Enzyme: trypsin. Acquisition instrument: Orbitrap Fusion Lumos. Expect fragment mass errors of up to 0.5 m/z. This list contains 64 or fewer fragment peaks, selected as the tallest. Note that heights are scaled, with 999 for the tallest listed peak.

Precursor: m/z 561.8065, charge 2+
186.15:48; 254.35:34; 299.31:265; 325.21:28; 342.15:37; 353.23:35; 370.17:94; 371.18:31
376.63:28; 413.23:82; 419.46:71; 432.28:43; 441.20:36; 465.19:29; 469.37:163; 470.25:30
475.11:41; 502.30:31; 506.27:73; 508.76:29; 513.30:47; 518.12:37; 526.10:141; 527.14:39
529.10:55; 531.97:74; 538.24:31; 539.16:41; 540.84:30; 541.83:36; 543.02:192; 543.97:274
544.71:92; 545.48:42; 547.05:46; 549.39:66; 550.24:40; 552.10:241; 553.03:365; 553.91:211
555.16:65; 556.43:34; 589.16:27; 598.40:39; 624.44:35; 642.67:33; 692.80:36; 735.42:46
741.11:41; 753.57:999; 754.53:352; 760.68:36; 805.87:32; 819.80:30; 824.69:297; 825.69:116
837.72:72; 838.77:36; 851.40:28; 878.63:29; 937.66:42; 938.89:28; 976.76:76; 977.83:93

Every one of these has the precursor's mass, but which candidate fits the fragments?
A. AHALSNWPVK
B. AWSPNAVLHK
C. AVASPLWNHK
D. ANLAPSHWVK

Choice D, ANLAPSHWVK.

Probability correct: 0.99
Marked peaks: b2 at 186.15, b3 at 299.31, b4-NH3 at 353.23, b4 at 370.17, b4 iso1 at 371.18, y3 at 432.28, y8^2 at 469.37, prec-H2O^2 at 553.03, y6-H2O at 735.42, y6 at 753.57, y6 iso1 at 754.53, y7 at 824.69, y7 iso1 at 825.69, y8 at 937.66, b9 at 976.76